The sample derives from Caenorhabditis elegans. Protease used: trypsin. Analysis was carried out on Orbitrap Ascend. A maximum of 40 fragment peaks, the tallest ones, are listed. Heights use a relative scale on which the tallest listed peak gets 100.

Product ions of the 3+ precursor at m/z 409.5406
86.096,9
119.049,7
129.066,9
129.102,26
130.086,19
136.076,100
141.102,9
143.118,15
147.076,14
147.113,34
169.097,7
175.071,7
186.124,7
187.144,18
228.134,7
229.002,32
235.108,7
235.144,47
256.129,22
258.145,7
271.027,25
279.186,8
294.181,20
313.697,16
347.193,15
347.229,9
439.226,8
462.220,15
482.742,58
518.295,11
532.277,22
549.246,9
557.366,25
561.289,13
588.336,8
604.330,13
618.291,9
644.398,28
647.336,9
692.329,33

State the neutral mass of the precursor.
Mass (neutral) 1225.600 Da, computed as (m/z − 1.00728) × 3.

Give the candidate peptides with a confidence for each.
YVSK(+57.02)MVDAEK (probable)

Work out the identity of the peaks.
| m/z | ion |
|---|---|
| 136.076 | imm. Y |
| 482.742 | y8 2+ |
| 235.144 | a2 |
| 147.113 | y1 |
| 692.329 | y6 |
| 129.102 | y1-H2O |
| 532.277 | y9 2+ |
| 130.086 | y1-NH3 |
| 347.193 | y3 |
| 462.220 | y4 |
| 561.289 | y5 |
| 439.226 | y7 2+ |
| 258.145 | y2-H2O |

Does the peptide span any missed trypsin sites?
No missed cleavages.

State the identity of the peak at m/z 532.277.
The ion at m/z 532.277 is y9 2+, corresponding to the last 9 residues (VSKMVDAEK), charge 2+.

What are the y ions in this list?
y1, y3, y4, y5, y6, y7, y8 and y9.

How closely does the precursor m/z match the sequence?
The error is -1.1 ppm, given a calculated m/z of 409.5410.